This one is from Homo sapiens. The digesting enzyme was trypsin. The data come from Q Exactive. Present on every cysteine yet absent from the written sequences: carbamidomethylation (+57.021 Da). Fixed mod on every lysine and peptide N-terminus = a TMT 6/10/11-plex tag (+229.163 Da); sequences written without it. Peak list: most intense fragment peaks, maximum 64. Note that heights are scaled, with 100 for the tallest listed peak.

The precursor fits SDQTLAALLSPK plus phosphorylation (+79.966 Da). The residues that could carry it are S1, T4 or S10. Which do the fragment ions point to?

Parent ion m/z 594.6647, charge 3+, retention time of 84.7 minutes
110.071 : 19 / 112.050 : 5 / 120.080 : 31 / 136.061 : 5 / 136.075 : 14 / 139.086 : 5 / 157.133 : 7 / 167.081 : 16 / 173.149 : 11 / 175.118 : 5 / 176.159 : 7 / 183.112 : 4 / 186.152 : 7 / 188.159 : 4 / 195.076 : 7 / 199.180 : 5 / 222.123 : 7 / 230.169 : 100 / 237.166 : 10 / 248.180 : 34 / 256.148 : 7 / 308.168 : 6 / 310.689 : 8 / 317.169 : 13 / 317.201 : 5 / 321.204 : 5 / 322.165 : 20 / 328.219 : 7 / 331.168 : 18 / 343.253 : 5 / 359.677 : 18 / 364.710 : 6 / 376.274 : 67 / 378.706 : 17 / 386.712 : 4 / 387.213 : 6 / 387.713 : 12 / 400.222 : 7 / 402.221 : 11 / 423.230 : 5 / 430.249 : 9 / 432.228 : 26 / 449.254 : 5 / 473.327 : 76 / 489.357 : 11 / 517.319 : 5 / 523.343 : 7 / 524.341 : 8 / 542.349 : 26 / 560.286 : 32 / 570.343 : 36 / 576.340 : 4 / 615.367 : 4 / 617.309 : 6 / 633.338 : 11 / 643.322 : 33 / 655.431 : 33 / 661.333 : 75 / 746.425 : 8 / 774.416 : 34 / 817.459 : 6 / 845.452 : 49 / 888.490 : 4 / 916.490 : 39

S10 bears the modification, and the peptide is SDQTLAALLS[Phospho]PK. The site that agrees with b4 at 661.333, b6 at 845.452 and b7 at 916.490 is S10 and not T4. The ions b4 at 661.333, b6 at 845.452 and b7 at 916.490 fit S10 and not S1.

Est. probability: 99%
Matched peaks:
mz,ion
230.169,cleaved tag
237.166,y2^2
317.201,b1
328.219,y4-H3PO4^2
376.274,y1
432.228,b2
473.327,y2
542.349,y3-H3PO4
560.286,b3
633.338,a4
643.322,b4-H2O
655.431,y4-H3PO4
661.333,b4
746.425,a5
774.416,b5
817.459,a6
845.452,b6
888.490,a7
916.490,b7